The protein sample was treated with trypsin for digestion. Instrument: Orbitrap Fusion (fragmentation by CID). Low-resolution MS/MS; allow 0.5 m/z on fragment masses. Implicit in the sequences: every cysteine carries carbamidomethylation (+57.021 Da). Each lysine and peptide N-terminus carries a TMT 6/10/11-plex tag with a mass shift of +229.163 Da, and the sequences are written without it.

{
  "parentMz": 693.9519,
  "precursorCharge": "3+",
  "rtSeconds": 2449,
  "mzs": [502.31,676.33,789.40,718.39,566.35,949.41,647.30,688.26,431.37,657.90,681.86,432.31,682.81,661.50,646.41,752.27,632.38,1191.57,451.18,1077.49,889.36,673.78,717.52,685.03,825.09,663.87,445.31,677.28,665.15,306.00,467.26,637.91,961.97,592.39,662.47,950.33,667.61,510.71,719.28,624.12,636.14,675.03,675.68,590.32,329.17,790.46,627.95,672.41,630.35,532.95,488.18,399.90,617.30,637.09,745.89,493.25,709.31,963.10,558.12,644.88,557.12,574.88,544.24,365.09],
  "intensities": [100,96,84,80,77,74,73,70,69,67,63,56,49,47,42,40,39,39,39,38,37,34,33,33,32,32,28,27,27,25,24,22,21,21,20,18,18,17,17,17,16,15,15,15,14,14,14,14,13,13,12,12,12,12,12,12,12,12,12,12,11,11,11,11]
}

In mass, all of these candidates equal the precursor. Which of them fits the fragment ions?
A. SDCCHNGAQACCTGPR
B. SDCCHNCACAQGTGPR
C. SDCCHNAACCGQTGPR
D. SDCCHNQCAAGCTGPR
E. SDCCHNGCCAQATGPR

D
Per candidate, the matched b and y ions number 17 for A, 12 for B, 12 for C, 21 for D and 13 for E.

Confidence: almost certain
Interpreted peaks: 329.17 -> y_3, 590.32 -> y_5, 647.30 -> y_6, 718.39 -> y_7, 789.40 -> y_8, 949.41 -> y_9, 1077.49 -> y_10, 1191.57 -> y_11, 665.15 -> y_12^2, 825.09 -> y_14^2, 592.39 -> b_3, 752.27 -> b_4, 889.36 -> b_5, 445.31 -> b_5^2, 502.31 -> b_6^2, 566.35 -> b_7^2, 646.41 -> b_8^2, 681.86 -> b_9^2, 717.52 -> b_10^2, 745.89 -> b_11^2, 688.26 -> p-H2O^3, 719.28 -> y_7 M+1, 790.46 -> y_8 M+1, 950.33 -> y_9 M+1